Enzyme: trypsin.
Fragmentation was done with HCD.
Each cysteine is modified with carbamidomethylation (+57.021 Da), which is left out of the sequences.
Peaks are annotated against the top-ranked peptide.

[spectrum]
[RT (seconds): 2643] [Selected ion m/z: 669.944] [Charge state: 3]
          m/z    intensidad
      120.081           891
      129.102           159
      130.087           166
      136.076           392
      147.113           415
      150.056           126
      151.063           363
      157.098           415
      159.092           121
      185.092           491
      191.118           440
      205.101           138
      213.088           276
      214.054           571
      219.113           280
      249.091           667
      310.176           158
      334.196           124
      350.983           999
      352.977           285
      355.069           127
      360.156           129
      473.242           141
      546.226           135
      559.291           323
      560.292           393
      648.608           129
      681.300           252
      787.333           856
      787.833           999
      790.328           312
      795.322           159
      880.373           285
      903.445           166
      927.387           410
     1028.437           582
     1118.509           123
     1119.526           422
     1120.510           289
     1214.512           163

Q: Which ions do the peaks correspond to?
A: imm. F at 120.081, y1-H2O at 129.102, y1-NH3 at 130.087, imm. Y at 136.076, y1 at 147.113, imm. W at 159.092, b2-CH4SO at 185.092, internal-DP at 213.088, b2 at 249.091, y2 at 310.176, internal-PDF at 360.156, y3 at 473.242, precursor-CH4SO 3+ at 648.608, y10 2+ at 681.300, y12 2+ at 787.333, y12 2+ iso1 at 787.833, y6 at 790.328, y14 2+ at 880.373, y7 at 927.387, y8 at 1028.437, y9 at 1214.512

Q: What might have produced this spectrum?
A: TM(+15.99)ADPDFWTHSDDYYK, probability 0.99

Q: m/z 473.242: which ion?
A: The signal at m/z 473.242 is annotated y3: the last 3 residues (YYK), charge 1+.

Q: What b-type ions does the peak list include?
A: b2.

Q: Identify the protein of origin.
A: E3 ubiquitin-protein ligase Praja-1 (PJA1, Q8NG27), residues 344 to 359.

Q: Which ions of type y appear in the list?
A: y1, y2, y3, y6, y7, y8, y9, y10, y12 and y14.